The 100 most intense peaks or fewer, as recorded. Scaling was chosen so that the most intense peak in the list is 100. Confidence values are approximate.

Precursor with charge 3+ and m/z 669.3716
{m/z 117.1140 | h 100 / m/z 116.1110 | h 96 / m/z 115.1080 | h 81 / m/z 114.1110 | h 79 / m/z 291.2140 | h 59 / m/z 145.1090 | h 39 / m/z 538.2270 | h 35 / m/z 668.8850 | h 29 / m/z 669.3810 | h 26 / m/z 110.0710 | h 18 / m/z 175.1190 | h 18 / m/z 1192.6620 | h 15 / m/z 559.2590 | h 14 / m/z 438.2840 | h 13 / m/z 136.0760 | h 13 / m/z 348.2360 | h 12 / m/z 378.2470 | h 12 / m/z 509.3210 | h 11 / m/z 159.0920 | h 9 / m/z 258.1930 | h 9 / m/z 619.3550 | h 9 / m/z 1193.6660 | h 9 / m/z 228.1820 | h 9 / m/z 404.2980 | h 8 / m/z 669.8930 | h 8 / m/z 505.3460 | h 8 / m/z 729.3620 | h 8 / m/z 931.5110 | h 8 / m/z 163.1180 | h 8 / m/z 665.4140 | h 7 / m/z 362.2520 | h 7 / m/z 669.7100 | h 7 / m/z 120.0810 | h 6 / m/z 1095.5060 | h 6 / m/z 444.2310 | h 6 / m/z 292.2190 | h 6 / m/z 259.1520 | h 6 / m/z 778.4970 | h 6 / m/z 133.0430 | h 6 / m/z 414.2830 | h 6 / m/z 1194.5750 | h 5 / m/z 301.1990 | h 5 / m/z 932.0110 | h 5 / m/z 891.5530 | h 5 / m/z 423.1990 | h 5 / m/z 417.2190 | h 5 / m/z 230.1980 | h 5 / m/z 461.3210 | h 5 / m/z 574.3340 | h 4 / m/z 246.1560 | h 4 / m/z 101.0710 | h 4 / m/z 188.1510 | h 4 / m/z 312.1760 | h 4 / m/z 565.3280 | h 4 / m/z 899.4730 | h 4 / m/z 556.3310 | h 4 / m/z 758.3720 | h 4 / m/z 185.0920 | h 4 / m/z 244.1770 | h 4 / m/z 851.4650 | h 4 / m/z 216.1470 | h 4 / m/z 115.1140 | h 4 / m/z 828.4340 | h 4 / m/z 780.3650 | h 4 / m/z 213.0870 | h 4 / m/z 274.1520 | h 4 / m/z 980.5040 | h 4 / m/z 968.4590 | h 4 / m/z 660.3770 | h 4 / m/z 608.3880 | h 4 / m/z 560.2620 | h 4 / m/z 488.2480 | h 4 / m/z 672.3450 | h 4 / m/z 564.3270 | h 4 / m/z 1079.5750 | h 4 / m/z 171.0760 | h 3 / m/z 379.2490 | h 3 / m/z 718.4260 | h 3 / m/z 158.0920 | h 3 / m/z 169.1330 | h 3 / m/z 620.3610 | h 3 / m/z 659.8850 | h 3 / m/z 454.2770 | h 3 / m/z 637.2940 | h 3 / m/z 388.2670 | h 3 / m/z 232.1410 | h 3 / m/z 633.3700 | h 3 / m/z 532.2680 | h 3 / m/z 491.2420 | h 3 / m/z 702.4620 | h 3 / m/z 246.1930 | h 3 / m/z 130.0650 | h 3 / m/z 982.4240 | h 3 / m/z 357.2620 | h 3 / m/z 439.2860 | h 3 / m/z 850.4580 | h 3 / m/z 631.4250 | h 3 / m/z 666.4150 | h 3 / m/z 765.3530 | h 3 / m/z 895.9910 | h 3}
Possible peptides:
- (itraq4)-AC(cam)GVSRPVIAC(cam)SVTIK(itraq4) (prob. 90%)
Formula: C80[13C]6H152N24[15N]2O24S2 | Error: -6.3 ppm | Precursor neutral mass: 2005.093 Da
Fragment annotation: 117.1140 reporter ion; 116.1110 reporter ion; 115.1080 reporter ion; 114.1110 reporter ion; 291.2140 y(1); 145.1090 tag ion; 669.3810 p^3; 404.2980 y(2); 505.3460 y(3); 669.7100 p^3 iso1; 292.2190 y(1) iso1; 133.0430 immonium C(cam); 188.1510 a(1); 758.3720 b(6)-NH3; 216.1470 b(1); 115.1140 reporter ion; 532.2680 b(4); 895.9910 y(15)^2

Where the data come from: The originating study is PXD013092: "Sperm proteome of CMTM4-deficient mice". Organism(s): Mus musculus. Conditions of this sample: material: sperm; itraq mix: Cmtm4 knockout and wild type. Digested with trypsin. Analysis was carried out on Q Exactive.